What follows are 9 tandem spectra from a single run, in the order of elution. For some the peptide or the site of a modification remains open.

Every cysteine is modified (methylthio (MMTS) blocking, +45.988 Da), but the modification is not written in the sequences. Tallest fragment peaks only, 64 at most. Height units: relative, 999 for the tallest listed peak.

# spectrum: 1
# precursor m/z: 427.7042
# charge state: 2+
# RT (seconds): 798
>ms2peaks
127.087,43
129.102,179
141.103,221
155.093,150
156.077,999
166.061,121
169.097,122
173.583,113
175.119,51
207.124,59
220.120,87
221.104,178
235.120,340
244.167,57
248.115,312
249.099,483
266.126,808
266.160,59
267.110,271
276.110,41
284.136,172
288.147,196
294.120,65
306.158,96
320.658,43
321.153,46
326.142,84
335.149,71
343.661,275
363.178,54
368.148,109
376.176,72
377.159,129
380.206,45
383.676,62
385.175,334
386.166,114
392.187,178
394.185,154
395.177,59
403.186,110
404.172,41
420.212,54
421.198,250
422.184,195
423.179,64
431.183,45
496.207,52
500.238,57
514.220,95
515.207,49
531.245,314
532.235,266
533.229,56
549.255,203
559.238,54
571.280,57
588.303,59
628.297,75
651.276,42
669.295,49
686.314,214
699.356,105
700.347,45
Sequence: HPNCLPK - 65%
Fragment ions:
235.12 → b2
129.10 → y1-H2O
207.12 → a2
244.17 → y2

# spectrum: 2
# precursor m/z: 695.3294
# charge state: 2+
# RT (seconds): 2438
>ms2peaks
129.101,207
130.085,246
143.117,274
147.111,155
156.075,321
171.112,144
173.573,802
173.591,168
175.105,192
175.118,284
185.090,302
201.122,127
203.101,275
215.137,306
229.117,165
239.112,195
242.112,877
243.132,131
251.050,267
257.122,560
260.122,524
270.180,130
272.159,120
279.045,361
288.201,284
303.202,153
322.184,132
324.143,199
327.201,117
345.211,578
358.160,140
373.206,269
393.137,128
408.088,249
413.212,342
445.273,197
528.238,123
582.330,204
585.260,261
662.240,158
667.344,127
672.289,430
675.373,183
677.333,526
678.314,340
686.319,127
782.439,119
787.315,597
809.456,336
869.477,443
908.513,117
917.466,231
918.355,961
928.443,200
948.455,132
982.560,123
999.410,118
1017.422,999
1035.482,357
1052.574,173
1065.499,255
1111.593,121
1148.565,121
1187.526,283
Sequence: CEELSSLHGQLK - 90%
Fragment ions:
869.48 → y8
279.05 → b2
251.05 → a2
408.09 → b3
130.09 → y1-NH3
129.10 → y1-H2O
582.33 → y5
445.27 → y4
147.11 → y1
686.32 → p-H2O^2+
982.56 → y9
1111.59 → y10
782.44 → y7

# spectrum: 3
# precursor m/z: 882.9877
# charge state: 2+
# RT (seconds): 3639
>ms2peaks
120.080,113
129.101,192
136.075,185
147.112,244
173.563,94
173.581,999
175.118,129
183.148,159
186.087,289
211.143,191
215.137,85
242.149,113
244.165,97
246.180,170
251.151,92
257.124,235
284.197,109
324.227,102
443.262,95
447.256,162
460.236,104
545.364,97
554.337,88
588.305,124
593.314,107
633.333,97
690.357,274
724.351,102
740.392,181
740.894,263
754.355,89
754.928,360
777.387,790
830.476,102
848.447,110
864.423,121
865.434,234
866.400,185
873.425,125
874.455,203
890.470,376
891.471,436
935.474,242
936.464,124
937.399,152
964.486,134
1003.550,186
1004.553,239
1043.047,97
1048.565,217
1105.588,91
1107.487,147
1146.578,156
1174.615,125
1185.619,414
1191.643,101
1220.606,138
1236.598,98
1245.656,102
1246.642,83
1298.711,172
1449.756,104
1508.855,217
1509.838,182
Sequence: NAAPILHLSGMDVTVVK - 99%
Fragment ions:
1185.62 → y11
754.93 → y14^2+
186.09 → b2
147.11 → y1
935.47 → y9
257.12 → b3
1508.86 → y14
1048.57 → y10
129.10 → y1-H2O
1298.71 → y12
246.18 → y2
1220.61 → b12
848.45 → y8
593.31 → y11^2+
324.23 → internal-PIL
830.48 → b8
545.36 → y5
1105.59 → b11

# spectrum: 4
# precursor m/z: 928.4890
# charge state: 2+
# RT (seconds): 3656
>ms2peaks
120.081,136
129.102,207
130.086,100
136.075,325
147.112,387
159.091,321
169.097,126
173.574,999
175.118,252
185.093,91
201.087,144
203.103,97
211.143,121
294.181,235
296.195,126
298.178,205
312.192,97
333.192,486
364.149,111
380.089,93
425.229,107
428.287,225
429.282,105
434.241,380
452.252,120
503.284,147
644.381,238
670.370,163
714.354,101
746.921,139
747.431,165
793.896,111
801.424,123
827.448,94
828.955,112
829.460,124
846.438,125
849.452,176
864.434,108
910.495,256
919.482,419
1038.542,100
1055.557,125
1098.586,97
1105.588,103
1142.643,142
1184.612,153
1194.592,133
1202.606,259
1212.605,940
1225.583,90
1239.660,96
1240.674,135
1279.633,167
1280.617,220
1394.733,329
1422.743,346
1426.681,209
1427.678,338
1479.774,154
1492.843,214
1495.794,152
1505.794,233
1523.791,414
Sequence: EAYPALRPEANPLTWK - 99%
Fragment ions:
1212.61 → b11
333.19 → y2
919.48 → p-H2O^2+
1523.79 → b14
147.11 → y1
434.24 → y3
1422.74 → b13
136.08 → imm. Y
159.09 → imm. W
644.38 → y5
294.18 → internal-PLT-H2O
1505.79 → b14-H2O
1492.84 → y13
129.10 → y1-H2O
1184.61 → a11
1495.79 → a14
201.09 → b2
746.92 → y13^2+
1194.59 → b11-H2O
169.10 → internal-PA
1055.56 → y9
846.44 → b15-H2O^2+
829.46 → y7
801.42 → b7
211.14 → internal-PL
364.15 → b3
1038.54 → y9-NH3
130.09 → y1-NH3
312.19 → internal-PLT

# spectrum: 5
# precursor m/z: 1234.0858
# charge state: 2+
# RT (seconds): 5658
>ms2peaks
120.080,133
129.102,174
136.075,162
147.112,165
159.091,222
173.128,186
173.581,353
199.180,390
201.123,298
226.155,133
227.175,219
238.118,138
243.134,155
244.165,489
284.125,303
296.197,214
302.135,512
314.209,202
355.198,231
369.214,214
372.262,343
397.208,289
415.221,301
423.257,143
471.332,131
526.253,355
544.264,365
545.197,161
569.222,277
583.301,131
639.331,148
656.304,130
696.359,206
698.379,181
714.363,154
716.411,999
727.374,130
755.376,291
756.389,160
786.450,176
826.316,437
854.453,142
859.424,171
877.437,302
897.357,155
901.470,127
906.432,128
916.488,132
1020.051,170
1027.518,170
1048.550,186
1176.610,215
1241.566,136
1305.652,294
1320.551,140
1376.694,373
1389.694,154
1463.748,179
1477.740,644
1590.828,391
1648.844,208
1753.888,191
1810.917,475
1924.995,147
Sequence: LSCQPMLSVDDFQLQPPVTFR - 60%
Fragment ions:
716.41 → y6
201.12 → b2
1648.84 → y14
173.13 → a2
120.08 → imm. F
Probable co-eluting peptide: ETAIELGYLTAEQFDEWVKPK (2+, m/z 1234.13): y1 147.11, y2 244.17, b3 302.14, y3 372.26, b4 415.22, y4 471.33, b5 544.26, b7 714.36, y6 786.45, y8 1048.55, y9 1176.61, y10 1305.65, y12 1477.74, y14 1753.89

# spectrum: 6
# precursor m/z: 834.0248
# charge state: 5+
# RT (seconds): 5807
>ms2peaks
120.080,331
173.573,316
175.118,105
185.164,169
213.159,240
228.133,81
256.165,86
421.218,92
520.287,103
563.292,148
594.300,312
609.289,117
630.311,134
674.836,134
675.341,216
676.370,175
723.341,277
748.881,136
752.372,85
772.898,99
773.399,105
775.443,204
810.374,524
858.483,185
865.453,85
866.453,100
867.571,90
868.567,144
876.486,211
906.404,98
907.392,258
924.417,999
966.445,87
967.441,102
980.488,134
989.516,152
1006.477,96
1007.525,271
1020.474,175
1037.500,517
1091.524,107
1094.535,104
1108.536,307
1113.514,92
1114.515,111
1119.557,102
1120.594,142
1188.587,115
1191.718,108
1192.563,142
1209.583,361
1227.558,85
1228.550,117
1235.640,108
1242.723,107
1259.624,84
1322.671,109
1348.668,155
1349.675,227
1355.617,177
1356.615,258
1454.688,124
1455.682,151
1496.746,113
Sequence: AALPSHVVTMLDNFPTNLHPMSQLSAAITALNSESNFAR - 90%
Fragment ions:
924.42 → y8
810.37 → y7
1037.50 → y9
1209.58 → y11
120.08 → imm. F
594.30 → y5
1108.54 → y10
723.34 → y6
1007.53 → b10
907.39 → y8-NH3
1349.68 → b13
675.34 → b13^2+
876.49 → b9
775.44 → b8
858.48 → b9-H2O
676.37 → b7
1020.47 → y9-NH3
989.52 → b10-H2O
563.29 → internal-PTNLH
1192.56 → y11-NH3
748.88 → b14^2+
1496.75 → b14
1322.67 → y12
1235.64 → b12
1091.52 → y10-NH3
175.12 → y1
520.29 → internal-PSHVV
1119.56 → b32^3+
906.40 → y8-H2O
421.22 → internal-PSHV
256.17 → b3
228.13 → internal-NL

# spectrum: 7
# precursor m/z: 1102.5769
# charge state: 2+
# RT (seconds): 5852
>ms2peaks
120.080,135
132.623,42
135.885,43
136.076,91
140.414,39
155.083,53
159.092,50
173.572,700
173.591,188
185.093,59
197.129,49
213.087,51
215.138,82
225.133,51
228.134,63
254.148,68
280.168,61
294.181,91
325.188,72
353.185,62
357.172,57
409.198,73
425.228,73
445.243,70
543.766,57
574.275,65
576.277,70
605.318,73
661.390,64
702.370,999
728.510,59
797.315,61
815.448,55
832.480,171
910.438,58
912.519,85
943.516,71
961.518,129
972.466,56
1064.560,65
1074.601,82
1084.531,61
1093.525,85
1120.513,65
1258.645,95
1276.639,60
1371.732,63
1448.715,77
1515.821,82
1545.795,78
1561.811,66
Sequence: MPSLFISGLSDQLIPPVMMK - 90%
Fragment ions:
702.37 → y6
120.08 → imm. F
1258.65 → y11
294.18 → internal-PPV
409.20 → y3
605.32 → y5
576.28 → b5
445.24 → internal-PSLF
1371.73 → y12
1276.64 → b12
815.45 → y7

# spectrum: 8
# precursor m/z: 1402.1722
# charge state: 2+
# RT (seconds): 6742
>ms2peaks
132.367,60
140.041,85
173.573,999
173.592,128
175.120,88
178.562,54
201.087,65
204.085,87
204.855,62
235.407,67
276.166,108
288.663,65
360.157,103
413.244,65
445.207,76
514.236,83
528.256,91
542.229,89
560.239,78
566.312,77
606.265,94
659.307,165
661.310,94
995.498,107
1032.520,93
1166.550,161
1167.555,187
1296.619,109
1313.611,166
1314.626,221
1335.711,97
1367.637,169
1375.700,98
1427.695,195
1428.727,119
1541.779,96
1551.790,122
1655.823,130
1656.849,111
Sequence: EALMDVMPYVDILFGNETEAATFAR - 90%
Fragment ions:
1167.56 → y11 isotope
1313.61 → y12
659.31 → b6
1166.55 → y11
995.50 → y9
542.23 → b5-H2O
175.12 → y1
560.24 → b5
445.21 → b4
201.09 → b2

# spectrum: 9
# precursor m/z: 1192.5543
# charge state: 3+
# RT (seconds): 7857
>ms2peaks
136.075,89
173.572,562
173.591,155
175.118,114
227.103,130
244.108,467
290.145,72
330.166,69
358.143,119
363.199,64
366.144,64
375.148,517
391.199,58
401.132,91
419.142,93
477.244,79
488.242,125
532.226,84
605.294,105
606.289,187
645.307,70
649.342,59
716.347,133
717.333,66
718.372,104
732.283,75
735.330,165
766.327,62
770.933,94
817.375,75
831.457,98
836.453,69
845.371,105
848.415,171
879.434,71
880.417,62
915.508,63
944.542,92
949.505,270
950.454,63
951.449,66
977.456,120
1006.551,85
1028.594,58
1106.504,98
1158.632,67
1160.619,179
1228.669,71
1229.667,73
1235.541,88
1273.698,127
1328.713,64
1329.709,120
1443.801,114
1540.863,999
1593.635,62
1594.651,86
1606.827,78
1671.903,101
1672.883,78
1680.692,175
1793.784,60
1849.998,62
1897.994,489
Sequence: SDSEIIAYALDTLYNIISNDEEEELEENSTR - 99%
Fragment ions:
606.29 → y5
1680.69 → y14
848.42 → y7
735.33 → y6
173.59 → y3-NH3^2+
716.35 → b7
977.46 → y8
175.12 → y1
1106.50 → y9
419.14 → b4
401.13 → b4-H2O
136.08 → imm. Y
1235.54 → y10
1594.65 → y13 isotope
532.23 → b5
477.24 → y4
645.31 → b6
330.17 → internal-SEI
951.45 → b9 isotope
363.20 → y3
950.45 → b9
1593.64 → y13
1793.78 → y15
391.20 → internal-LYN

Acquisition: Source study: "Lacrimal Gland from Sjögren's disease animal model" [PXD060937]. The sample was obtained from Mus musculus. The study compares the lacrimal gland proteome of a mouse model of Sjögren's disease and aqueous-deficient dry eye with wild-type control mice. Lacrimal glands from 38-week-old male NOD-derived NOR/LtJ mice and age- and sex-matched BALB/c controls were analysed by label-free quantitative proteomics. Sample details: material: lacrimal gland; strain: NOR/LtJ (NOD-derived); health: Sjögren's disease model (dry eye); time: 38 weeks of age; extract: urea lysate, S-Trap tryptic digest. Digestion was done with trypsin. Acquisition: HCD on Orbitrap Fusion ETD.